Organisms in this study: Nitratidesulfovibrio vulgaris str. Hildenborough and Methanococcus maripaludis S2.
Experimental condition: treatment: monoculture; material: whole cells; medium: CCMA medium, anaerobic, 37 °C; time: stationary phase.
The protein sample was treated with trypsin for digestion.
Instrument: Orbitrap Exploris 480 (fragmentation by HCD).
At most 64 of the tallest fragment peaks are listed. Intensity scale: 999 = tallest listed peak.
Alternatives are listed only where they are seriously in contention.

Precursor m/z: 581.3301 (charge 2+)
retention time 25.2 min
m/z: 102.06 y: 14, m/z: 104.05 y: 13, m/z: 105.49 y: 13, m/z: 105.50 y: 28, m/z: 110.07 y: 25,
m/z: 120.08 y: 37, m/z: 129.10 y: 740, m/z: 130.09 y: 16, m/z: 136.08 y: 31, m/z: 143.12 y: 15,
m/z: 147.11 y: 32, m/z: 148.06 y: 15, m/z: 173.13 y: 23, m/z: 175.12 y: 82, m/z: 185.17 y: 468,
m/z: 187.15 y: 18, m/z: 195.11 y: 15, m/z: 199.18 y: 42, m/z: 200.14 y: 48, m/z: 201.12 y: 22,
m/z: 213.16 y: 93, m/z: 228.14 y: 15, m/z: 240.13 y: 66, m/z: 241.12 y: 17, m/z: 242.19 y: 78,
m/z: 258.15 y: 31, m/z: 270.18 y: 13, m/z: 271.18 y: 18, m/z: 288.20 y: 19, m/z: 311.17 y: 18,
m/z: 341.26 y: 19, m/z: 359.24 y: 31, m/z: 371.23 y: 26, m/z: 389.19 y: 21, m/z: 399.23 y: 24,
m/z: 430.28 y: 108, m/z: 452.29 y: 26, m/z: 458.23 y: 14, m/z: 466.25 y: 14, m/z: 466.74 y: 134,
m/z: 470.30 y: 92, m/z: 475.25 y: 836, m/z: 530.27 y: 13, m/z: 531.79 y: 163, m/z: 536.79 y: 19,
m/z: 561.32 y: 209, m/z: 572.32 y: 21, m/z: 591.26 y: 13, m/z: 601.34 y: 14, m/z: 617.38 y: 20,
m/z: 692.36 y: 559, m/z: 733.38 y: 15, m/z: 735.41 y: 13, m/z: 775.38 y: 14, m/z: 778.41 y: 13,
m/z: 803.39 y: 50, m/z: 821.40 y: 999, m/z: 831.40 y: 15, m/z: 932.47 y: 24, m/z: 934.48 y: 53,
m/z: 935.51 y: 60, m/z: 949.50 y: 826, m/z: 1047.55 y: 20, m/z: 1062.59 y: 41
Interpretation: VIKEMMAALR [50%]; or VIKEMMAAIR [50%]
Neutral mass: 1160.646 Da
What each peak is for the first candidate:
821.40 y7
475.25 y8++
949.50 y8
692.36 y6
185.17 a2
561.32 y5
531.79 y9++
466.74 y8-NH3++
430.28 y4
213.16 b2
470.30 b4
175.12 y1
242.19 IK internal
240.13 KE-H2O internal
803.39 y7-H2O
1062.59 y9
359.24 y3
258.15 KE internal
452.29 b4-H2O
371.23 IKE internal
932.47 y8-NH3
389.19 KEM internal
572.32 precursor-H2O++
288.20 y2
341.26 b3
271.18 y2-NH3
466.25 y8-H2O++
102.06 immonium E
601.34 b5
104.05 immonium M